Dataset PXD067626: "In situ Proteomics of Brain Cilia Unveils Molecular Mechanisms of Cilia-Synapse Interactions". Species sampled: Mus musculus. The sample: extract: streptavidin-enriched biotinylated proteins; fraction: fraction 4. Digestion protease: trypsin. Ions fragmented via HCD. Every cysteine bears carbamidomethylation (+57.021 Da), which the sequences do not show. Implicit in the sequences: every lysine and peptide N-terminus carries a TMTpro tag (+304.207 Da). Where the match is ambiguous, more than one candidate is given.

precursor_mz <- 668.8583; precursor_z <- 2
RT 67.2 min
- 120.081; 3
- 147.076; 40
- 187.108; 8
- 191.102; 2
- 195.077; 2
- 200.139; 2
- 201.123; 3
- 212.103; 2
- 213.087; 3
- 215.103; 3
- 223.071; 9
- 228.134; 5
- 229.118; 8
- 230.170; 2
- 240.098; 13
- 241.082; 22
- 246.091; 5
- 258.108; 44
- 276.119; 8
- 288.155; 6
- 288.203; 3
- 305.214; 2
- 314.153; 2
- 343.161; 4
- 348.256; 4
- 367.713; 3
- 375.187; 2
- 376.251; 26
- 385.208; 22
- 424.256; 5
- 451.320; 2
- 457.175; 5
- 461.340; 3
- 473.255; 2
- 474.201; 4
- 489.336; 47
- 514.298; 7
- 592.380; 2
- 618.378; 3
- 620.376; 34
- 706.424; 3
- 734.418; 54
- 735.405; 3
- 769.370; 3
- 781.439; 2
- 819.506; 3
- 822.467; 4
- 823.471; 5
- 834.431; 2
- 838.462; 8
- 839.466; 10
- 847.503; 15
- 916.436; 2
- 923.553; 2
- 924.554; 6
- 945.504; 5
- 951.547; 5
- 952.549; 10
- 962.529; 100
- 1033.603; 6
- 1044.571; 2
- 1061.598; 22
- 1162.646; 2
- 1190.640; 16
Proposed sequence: AIMNLDVEQ
Conf.: 0.99
Also possible: nothing close
Formula: C51[13C]7H98N12[15N]2O19S
Backbone bonds with an ion: 8 of 8
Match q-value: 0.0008
From protein: Glycerol-3-phosphate dehydrogenase, mitochondrial (Gpd2, Q64521)
Measured neutral mass: 1335.702 Da
Specificity: one end was not made by the enzyme
Matched peaks: [(147.076, "y1"), (187.108, "int(DV-CO)"), (200.139, "int(NL-CO)"), (201.123, "int(LD-CO)"), (215.103, "int(DV)"), (228.134, "int(NL)"), (229.118, "int(LD)"), (246.091, "int(MN)"), (258.108, "y2-H2O"), (276.119, "y2"), (305.214, "cleaved tag"), (343.161, "int(NLD)"), (348.256, "a1"), (375.187, "y3"), (376.251, "b1"), (461.340, "a2"), (474.201, "int(MNLD)"), (489.336, "b2"), (592.380, "a3"), (620.376, "b3"), (706.424, "a4"), (734.418, "b4"), (819.506, "a5"), (847.503, "b5"), (945.504, "b6-NH3"), (962.529, "b6"), (1033.603, "a7"), (1044.571, "b7-NH3"), (1061.598, "b7"), (1162.646, "a8"), (1190.640, "b8")]